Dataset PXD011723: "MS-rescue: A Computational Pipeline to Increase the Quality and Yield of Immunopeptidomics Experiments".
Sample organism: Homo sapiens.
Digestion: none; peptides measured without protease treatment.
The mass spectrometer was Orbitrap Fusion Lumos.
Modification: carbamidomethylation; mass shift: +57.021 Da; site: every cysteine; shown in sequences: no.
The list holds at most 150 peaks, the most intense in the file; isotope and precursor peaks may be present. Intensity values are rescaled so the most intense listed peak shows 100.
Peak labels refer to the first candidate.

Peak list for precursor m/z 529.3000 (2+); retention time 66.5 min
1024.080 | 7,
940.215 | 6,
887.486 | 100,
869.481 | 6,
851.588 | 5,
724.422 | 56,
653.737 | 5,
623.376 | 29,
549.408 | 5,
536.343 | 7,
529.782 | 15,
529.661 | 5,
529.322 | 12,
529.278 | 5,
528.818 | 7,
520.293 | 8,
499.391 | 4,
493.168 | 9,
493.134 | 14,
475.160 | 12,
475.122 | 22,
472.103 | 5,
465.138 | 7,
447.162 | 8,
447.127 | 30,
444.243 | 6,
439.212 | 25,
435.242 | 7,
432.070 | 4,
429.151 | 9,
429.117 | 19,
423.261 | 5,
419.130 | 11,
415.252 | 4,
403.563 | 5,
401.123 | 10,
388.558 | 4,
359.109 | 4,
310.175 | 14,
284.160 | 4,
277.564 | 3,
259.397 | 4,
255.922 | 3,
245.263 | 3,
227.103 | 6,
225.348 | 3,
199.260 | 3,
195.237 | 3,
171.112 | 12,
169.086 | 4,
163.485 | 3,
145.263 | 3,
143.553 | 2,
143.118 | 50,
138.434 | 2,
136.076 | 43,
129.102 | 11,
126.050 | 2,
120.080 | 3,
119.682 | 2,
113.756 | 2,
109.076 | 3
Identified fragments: 310.175 [y(2)], 423.261 [y(3)], 536.343 [y(4)], 623.376 [y(5)], 724.422 [y(6)], 887.486 [y(7)], 444.243 [y(7)++], 171.112 [b(2)], 129.102 [y(1)-H2O], 869.481 [y(7)-H2O], 435.242 [y(7)-H2O++], 143.118 [a(2)], 520.293 [precursor-H2O++], 415.252 [internal TSLI], 136.076 [Imm-Y]
Best hit: GLYTSLIYK (almost certain, 99%)
Mods: none | Bond coverage: 6 of 8 | Source protein: Pleckstrin homology domain-containing family H member 2 (PLEKHH2, Q8IVE3) | Protein positions: 587-595 | Neutral mass: 1056.585 Da